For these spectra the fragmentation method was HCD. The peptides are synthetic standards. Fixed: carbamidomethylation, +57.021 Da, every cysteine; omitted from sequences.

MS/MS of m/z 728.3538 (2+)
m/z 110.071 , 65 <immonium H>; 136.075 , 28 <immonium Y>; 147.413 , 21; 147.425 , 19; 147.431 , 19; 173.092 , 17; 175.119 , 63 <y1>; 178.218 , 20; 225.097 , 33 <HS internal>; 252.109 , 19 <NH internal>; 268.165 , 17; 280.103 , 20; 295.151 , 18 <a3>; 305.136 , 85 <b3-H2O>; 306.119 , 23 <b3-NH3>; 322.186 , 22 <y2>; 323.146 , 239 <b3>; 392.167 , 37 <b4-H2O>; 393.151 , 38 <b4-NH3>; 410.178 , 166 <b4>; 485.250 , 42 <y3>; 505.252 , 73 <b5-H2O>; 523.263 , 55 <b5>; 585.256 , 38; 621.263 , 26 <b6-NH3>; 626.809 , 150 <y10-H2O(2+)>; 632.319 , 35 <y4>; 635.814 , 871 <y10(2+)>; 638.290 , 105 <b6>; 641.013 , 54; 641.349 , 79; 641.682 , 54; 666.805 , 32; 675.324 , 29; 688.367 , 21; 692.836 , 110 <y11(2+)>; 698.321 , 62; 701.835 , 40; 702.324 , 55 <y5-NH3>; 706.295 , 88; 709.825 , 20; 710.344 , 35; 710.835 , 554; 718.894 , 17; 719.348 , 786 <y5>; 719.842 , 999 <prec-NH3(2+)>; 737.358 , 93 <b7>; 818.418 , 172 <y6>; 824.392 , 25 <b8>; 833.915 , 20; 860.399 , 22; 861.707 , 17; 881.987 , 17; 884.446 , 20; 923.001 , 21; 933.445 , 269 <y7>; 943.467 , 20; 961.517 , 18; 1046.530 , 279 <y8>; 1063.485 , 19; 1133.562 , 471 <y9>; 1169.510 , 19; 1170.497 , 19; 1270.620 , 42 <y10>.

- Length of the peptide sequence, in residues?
  It contains 12 residues.

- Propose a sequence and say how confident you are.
  ANHSLDVSFYFR (very high)

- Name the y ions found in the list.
  y1, y2, y3, y4, y5, y6, y7, y8, y9, y10 and y11.

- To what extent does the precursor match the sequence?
  From the calculated m/z, 728.3544, an error of -0.8 ppm follows.